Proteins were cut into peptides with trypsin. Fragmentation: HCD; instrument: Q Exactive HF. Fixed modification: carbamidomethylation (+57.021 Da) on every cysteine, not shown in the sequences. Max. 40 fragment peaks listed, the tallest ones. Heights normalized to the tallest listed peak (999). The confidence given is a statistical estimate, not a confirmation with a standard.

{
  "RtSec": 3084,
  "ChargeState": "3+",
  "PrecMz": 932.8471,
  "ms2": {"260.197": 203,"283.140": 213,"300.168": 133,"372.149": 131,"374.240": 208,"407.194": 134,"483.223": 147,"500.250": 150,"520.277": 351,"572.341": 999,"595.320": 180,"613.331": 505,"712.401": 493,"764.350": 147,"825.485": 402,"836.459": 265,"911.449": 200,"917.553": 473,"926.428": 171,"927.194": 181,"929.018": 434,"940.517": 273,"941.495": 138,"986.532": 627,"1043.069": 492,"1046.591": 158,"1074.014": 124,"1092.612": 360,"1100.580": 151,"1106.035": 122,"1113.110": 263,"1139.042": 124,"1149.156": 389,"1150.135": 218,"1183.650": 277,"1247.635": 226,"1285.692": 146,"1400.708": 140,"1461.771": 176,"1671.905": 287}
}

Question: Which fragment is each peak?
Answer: 260.197 [y2 +IK], 374.240 [y3 +N], 572.341 [y5 +PT], 1100.580 [y9], 1247.635 [y10 +F], 1461.771 [y12 +TI], 1671.905 [y14 +PI], 836.459 [y14^2+], 929.018 [y16^2+ +GK], 986.532 [y17^2+ +N[+0.9840]], 1043.069 [y18^2+ +I], 1092.612 [y19^2+ +V], 1149.156 [y20^2+ +L], 372.149 [b4], 500.250 [b5 +K], 613.331 [b6 +L], 712.401 [b7 +V], 825.485 [b8 +I], 940.517 [b9 +N[+0.9840]], 1113.110 [b20^2+], 483.223 [b5-NH3], 595.320 [b6-H2O], 1046.591 [b19-H2O^2+], 300.168 [NGK internal]

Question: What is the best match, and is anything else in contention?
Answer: AENGKLVIN[+0.9840]GKPITIFQERDPTNIK
P(correct): 0.99
Close rivals: none in contention

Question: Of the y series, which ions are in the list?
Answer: y2, y3, y5, y9, y10, y12, y14, y16, y17, y18, y19 and y20.

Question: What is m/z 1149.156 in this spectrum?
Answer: At m/z 1149.156: y20^2+, corresponding to the last 20 residues (LVINGKPITIFQERDPTNIK), charge 2+.